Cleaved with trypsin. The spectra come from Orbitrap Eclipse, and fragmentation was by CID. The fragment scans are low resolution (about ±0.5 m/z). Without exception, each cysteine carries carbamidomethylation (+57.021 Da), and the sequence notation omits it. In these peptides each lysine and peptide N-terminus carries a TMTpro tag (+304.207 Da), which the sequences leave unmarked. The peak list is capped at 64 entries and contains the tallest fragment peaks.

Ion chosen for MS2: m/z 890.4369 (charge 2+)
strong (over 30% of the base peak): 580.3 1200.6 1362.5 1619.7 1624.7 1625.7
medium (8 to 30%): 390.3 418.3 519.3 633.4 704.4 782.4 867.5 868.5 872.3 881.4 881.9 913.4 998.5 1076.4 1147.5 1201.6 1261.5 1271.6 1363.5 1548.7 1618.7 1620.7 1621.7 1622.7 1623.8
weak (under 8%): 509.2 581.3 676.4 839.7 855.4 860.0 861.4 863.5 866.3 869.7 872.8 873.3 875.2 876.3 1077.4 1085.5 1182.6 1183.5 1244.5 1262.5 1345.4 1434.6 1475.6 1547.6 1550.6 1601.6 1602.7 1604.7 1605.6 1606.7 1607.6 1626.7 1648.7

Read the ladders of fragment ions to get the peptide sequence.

Precursor record: m/z 890.4369 | charge 2+ | neutral mass 1778.859 Da.

From the C-terminus, the y series, with water plus one proton (19.018) as its origin:
y? 509.2: +490.2 = an open gap
y? 580.3: +71.1 = A
y? 782.4: +202.1 = possibly A + M, or D + S, or T + T (order not shown)
y? 913.4: +131.0 = M
y? 1076.4: +163.0 = Y
y? 1147.5: +71.1 = A
y? 1261.5: +114.0 = N
y? 1362.5: +101.0 = T
Delta (MH+ - last y): 417.4 = L/I with the terminal +304.21

b ladder from the N-terminus, baseline proton = 1.007:
b1 418.3: +417.3 = L/I with the terminal +304.21
b2 519.3: +101.0 = T
b3 633.4: +114.1 = N
b4 704.4: +71.0 = A
b5 867.5: +163.1 = Y
b6 998.5: +131.0 = M
b7 1085.5: +87.0 = S
b8 1200.6: +115.1 = D
b9 1271.6: +71.0 = A
b10 1434.6: +163.0 = Y
b11 1548.7: +114.1 = N
b12 1605.6: +56.9 = G
Subtracting water and the last b ion from MH+: 156.3 = R

The matching sequence is LTNAYMSDAYNGR, which has a calculated mass of 1778.858 Da. The masses do not tell L from I, so that choice is not read from the ladders.

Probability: 99%
Fragment assignments: 1200.6 b8, 580.3 y5, 1362.5 y12, 867.5 b5, 418.3 b1, 1076.4 y9, 868.5 b5 13C, 1261.5 y11, 704.4 b4, 1147.5 y10, 998.5 b6, 881.4 p-H2O 2+, 1201.6 b8 13C, 913.4 y8, 1271.6 b9, 633.4 b3, 1363.5 y12 13C, 782.4 y7, 519.3 b2, 390.3 a1, 1548.7 b11, 1434.6 b10, 1605.6 b12, 1183.5 b8-NH3, 1085.5 b7, 581.3 y5 13C, 509.2 y4, 1182.6 b8-H2O, 1606.7 b12 13C, 1262.5 y11 13C, 676.4 a4, 1244.5 y11-NH3, 1345.4 y12-NH3, 1077.4 y9 13C